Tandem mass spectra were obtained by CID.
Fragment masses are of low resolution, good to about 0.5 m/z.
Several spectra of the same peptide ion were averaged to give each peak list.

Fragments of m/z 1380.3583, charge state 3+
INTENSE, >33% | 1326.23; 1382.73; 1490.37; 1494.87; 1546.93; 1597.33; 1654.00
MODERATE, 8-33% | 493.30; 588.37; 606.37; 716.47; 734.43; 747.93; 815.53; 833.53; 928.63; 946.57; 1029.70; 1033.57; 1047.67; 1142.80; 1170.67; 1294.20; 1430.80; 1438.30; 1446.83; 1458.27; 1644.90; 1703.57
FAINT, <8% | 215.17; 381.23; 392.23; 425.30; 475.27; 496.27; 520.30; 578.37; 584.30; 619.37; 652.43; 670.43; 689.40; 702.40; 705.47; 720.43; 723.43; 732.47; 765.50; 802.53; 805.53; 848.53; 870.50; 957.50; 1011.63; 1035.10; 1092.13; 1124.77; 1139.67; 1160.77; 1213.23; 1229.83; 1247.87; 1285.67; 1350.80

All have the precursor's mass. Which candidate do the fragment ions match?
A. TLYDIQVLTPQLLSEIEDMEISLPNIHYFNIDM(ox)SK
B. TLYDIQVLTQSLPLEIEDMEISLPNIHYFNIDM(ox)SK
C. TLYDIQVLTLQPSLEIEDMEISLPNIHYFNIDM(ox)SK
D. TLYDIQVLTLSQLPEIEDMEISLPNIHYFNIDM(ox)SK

D fits best. How many b and y ions does each candidate match? 21 for A, 22 for B, 23 for C and 27 for D.

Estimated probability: 0.99
Labelled peaks: 215.17 b2 | 381.23 y3 | 475.27 b4-H2O | 493.30 b4 | 496.27 y4 | 578.37 a5 | 588.37 b5-H2O | 606.37 b5 | 705.47 y6-H2O | 716.47 b6-H2O | 723.43 y6 | 734.43 b6 | 747.93 y12^2+ | 805.53 a7 | 815.53 b7-H2O | 833.53 b7 | 870.50 y7 | 928.63 b8-H2O | 946.57 b8 | 1029.70 b9-H2O | 1033.57 y8 | 1047.67 b9 | 1092.13 y18^2+ | 1142.80 b10-H2O | 1160.77 b10 | 1170.67 y9 | 1213.23 y20^2+ | 1229.83 b11-H2O | 1247.87 b11 | 1326.23 y22^2+ | 1382.73 y23^2+ | 1446.83 y24^2+ | 1490.37 y25^2+ | 1494.87 y12 | 1546.93 y26^2+ | 1597.33 y27^2+ | 1644.90 y28-H2O^2+ | 1654.00 y28^2+ | 1703.57 y29^2+